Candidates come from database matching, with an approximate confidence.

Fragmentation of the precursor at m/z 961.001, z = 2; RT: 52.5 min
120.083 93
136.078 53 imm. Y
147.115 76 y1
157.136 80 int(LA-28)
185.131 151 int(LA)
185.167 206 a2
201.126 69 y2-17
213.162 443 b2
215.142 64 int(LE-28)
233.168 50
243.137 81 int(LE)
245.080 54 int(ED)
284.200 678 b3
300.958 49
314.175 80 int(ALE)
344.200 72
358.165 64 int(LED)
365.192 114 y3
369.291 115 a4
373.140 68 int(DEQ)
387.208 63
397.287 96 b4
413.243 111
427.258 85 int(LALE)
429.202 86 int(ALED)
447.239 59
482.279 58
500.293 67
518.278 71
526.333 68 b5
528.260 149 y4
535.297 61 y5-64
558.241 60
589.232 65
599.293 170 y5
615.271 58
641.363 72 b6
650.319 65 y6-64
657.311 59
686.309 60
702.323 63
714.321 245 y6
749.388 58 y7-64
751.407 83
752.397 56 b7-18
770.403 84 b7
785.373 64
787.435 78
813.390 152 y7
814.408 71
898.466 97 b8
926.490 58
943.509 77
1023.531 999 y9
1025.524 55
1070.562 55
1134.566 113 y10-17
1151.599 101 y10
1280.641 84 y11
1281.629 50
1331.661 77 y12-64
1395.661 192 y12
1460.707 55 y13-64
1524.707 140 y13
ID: VLALEDEQPIVDAYM[Oxidation]AK (0.99)
Formula: C85H137N19O29S | Matched intensity: 78% | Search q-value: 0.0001 | Stretches of unproven order: V1-L2, P9-I10, M15-A16

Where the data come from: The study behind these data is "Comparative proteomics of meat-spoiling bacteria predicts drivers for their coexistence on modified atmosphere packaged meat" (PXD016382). Sample details: material: bacterial cells; medium: meat simulation medium; time: exponential growth phase. Digest: trypsin. The peptide ions were fragmented by HCD; the mass spectrometer was Q Exactive HF-X.